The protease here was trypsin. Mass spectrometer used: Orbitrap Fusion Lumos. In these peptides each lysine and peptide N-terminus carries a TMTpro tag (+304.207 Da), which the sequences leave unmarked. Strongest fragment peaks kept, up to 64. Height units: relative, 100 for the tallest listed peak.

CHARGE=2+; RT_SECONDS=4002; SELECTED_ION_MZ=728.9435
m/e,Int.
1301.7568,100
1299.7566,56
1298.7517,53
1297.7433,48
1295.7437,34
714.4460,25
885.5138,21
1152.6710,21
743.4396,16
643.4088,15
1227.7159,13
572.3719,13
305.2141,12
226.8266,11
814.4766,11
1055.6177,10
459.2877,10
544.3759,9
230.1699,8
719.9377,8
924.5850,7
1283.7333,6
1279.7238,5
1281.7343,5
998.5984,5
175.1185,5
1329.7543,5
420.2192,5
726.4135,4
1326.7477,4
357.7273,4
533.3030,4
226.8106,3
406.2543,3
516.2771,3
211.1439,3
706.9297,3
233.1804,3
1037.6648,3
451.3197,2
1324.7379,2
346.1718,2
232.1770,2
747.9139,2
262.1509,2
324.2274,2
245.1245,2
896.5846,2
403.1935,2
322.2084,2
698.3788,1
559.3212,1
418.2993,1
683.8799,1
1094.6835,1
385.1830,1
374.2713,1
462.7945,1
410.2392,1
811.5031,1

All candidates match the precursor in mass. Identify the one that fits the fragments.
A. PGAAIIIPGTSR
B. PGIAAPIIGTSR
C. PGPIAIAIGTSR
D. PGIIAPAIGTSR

The answer is B. How many b and y ions does each candidate match? 10 for A, 17 for B, 10 for C and 12 for D.

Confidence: high, 99%
Identified fragments:
175.1185  y1+
245.1245  y2-NH3+
262.1509  y2+
305.2141  whole tag
324.2274  internal PII
346.1718  y3-NH3+
374.2713  a1+
403.1935  y4-NH3+
420.2192  y4+
459.2877  b2+
516.2771  y5-NH3+
533.3030  y5+
544.3759  a3+
572.3719  b3+
643.4088  b4+
714.4460  b5+
719.9377  p-H2O++
726.4135  y7-NH3+
743.4396  y7+
811.5031  b6+
814.4766  y8+
885.5138  y9+
896.5846  a7+
924.5850  b7+
998.5984  y10+
1037.6648  b8+
1055.6177  y11+
1094.6835  b9+